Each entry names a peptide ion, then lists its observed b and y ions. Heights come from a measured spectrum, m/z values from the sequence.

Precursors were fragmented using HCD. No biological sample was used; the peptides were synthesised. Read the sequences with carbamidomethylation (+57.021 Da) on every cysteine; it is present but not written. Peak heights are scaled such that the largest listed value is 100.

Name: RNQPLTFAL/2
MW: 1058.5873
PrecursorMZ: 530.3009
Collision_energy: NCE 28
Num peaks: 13
132.10 83 y1
203.14 52 y2
305.18 7 b5++
355.70 28 b6++
399.21 27 b3
429.24 9 b7++
451.26 8 y4
464.75 20 b8++
609.35 27 b5
661.39 7 y6
710.39 60 b6
857.46 100 b7
928.50 71 b8

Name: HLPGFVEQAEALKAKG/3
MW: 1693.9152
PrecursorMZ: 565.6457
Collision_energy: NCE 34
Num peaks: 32
204.13 14 y2
251.15 100 b2
275.17 14 y3
276.65 2 b5++
294.20 3 y6++
326.18 6 b6++
358.72 2 y7++
390.71 8 b7++
394.24 4 y8++
403.27 19 y4
405.22 10 b4
454.73 1 b8++
458.27 1 y9++
490.25 3 b9++
516.35 11 y5
522.79 1 y10++
552.29 48 b5
587.39 16 y6
645.86 1 y12++
651.36 34 b6
674.37 2 y13++
716.43 15 y7
722.89 25 y14++
779.44 2 y15++
780.40 14 b7
787.47 18 y8
908.46 5 b8
915.53 7 y9
979.50 2 b9
1044.57 8 y10
1143.64 3 y11
1347.73 1 y13

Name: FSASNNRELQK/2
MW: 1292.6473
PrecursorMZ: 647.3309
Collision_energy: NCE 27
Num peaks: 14
147.11 81 y1
235.11 19 b2
275.17 33 y2
388.26 12 y3
494.76 34 y8++
530.28 98 y9++
573.80 88 y10++
574.28 62 b10++
787.44 12 y6
906.41 38 b8
988.52 17 y8
1019.49 94 b9
1059.55 30 y9
1147.55 100 b10

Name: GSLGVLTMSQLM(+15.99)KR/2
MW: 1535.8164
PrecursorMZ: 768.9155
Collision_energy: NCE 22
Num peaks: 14
175.12 25 y1
315.17 25 b4
414.23 38 b5
527.32 25 b6
562.30 38 y9++
611.84 12 y10++
628.37 12 b7
640.35 50 y11++
696.89 25 y12++
759.41 50 b8
778.42 62 y6
909.46 50 y7
1010.51 100 y8
1123.60 75 y9

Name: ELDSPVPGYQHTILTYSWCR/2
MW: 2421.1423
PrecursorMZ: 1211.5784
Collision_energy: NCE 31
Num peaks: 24
175.12 4 y1
243.13 1 b2
335.15 3 y2
358.16 3 b3
445.19 9 b4
521.23 4 y3
542.25 11 b5
608.26 13 y4
641.31 11 b6
771.32 8 y5
872.37 16 y6
891.43 100 y14++
940.96 2 y15++
958.45 3 b9
985.46 19 y7
989.49 11 y16++
1033.00 22 y17++
1098.54 11 y8
1199.59 15 y9
1223.57 1 b11
1336.65 11 y10
1437.70 1 b13
1464.71 5 y11
1781.84 12 y14

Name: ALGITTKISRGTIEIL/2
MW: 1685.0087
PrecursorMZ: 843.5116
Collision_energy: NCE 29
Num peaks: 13
185.13 20 b2
242.15 50 b3
355.23 20 b4
656.90 20 b13++
666.40 10 y12++
721.42 100 b14++
751.45 20 y14++
777.96 50 b15++
888.51 30 y8
1001.60 40 y9
1129.69 20 y10
1230.74 30 y11
1331.79 50 y12